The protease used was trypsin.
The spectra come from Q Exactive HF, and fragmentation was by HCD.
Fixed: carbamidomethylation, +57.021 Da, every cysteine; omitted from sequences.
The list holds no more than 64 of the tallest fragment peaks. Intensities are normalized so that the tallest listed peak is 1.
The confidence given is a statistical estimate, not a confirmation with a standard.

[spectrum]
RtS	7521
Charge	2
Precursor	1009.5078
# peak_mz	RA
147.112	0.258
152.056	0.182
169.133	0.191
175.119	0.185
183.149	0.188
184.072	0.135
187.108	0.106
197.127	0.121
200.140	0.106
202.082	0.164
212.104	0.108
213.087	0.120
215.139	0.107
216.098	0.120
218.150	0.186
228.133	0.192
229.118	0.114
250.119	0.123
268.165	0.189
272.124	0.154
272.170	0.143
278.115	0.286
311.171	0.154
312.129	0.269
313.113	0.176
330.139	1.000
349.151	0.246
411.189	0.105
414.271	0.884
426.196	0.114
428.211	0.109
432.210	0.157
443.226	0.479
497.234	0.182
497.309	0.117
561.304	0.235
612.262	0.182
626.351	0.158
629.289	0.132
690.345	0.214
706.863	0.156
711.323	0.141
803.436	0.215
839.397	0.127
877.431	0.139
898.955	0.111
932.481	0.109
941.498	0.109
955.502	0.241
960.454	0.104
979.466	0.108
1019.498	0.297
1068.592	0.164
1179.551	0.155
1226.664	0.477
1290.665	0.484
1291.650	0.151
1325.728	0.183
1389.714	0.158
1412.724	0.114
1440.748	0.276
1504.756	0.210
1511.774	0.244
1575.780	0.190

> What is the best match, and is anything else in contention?
1) NSQLADVGTLSEIEM(ox)PVAK	0.99

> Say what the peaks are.
147.112: y1
169.133: int. PV-CO
184.072: b2-H2O
197.127: int. PV
200.140: y2-H2O
202.082: b2
215.139: int. TL
216.098: int. SQ
218.150: y2
268.165: int. PVA
272.124: int. DVG
312.129: b3-H2O
313.113: b3-NH3
330.139: b3
414.271: y4
426.196: b4-NH3
428.211: int. QLAD
443.226: b4
497.234: b5-NH3
497.309: y5-CH4SO
561.304: y5
612.262: b6-NH3
626.351: y6-CH4SO
629.289: b6
690.345: y6
711.323: b7-NH3
803.436: y7
932.481: y8
1019.498: y9
1068.592: y10-CH4SO
1226.664: y12-CH4SO
1290.665: y12
1325.728: y13-CH4SO
1389.714: y13
1504.756: y14
1575.780: y15

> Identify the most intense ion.
That peak, m/z 330.139, is b3: the first 3 residues (NSQ), charge 1+.

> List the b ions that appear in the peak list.
b2, b3, b4 and b6.

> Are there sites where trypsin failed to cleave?
None were missed.